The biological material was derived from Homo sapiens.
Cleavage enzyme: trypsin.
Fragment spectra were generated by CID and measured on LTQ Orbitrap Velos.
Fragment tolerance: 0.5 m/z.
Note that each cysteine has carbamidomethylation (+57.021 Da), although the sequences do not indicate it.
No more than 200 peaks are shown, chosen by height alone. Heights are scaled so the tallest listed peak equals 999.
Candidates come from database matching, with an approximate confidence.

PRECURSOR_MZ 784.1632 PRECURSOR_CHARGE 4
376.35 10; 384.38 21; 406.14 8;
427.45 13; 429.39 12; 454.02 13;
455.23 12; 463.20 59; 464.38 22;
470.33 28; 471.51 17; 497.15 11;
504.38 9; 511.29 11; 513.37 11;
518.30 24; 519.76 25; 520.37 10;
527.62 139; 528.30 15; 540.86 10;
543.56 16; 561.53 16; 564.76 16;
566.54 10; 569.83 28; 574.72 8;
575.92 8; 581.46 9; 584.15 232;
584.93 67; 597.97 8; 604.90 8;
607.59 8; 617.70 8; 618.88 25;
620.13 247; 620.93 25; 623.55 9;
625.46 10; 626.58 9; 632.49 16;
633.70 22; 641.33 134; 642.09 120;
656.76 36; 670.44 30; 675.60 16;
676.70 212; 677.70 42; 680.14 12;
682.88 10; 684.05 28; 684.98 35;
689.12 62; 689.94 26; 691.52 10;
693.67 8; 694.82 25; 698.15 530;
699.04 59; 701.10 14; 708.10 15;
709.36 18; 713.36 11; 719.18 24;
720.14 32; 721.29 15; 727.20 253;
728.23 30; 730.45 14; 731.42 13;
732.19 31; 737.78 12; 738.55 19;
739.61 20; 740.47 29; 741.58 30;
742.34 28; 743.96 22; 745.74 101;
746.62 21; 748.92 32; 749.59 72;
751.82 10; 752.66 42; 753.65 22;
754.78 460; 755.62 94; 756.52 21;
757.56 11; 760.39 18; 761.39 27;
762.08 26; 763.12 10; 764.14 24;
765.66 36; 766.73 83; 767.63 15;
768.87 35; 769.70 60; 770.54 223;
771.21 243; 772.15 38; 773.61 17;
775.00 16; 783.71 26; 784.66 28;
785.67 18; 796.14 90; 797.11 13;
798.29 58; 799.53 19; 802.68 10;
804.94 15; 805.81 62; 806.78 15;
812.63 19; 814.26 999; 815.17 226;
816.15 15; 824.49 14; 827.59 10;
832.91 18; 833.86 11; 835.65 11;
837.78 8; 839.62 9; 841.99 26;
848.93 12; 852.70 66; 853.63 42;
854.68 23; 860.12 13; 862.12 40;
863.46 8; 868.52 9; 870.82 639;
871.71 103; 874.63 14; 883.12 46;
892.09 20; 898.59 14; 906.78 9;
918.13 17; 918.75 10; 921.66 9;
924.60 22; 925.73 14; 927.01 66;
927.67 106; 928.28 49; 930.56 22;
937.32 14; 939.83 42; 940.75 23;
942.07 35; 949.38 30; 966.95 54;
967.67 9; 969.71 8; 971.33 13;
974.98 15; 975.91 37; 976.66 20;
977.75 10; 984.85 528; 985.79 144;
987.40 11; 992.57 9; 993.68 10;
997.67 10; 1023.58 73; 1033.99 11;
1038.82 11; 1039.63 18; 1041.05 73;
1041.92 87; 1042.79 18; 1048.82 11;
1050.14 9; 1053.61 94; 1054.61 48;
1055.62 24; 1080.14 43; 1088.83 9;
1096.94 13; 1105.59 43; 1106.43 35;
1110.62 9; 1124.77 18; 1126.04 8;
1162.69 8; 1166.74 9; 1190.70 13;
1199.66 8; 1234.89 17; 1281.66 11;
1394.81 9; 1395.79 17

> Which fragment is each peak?
384.38 b4, 527.62 y5, 584.15 b12++, 620.13 y12++, 676.70 y13++, 698.15 b14++, 727.20 y14++, 745.74 b15-H2O++, 754.78 y7 or b15++, 770.54 y15++, 814.26 y16++, 870.82 y17++, 984.85 y19++, 1053.61 b11, 1054.61 b11 M+1

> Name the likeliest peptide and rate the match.
GGLRPGSLDAEIDLLSSTLAELNGGR(me)GHASR - 90%; GGLRPGSLDAEIDLLSSTLAELNGGRGHASR(me) - 5%

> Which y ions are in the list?
y5, y12, y13, y14, y15, y16, y17 and y19.